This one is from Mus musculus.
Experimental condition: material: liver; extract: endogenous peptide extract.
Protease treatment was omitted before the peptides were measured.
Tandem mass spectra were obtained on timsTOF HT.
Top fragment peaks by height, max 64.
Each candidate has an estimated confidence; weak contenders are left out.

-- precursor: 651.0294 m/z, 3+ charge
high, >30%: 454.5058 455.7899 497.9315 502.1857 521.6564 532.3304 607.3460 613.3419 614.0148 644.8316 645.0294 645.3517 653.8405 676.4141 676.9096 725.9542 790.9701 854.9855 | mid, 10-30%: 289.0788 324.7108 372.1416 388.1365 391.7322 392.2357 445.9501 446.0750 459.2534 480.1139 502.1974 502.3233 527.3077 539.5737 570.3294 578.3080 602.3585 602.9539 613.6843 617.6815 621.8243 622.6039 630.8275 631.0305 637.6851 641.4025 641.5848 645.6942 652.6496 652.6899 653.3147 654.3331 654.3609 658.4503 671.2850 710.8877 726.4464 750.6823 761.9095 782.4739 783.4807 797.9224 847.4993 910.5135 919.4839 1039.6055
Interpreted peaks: b3 (372.1416), int. EEE (388.1365), y6^2 (391.7322), y7^2 (455.7899), y4 (532.3304), y14^3 (570.3294), b11-H2O^2 (644.8316), p-H2O^3 (645.0294), p-NH3^3 (645.3517), b11^2 (653.8405), b6 (671.2850), y11^2 (676.4141), y11^2 isotope (676.9096), y12^2 (725.9542), y6 (782.4739), y14^2 (854.9855), y15-H2O^2 (910.5135), y8 (1039.6055)
Candidate peptides: {"[Acetyl]-AEEEVAKLEKHLMLLR": "99%"}
PTMs: acetylation on the N-terminus
Chemical formula: C86H147N23O26S
Calculated monoisotopic mass: 1950.0608 Da
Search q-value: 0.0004
Species: Mus musculus
Residues the ladder does not order: A1-E2, K7-L8, M13-R16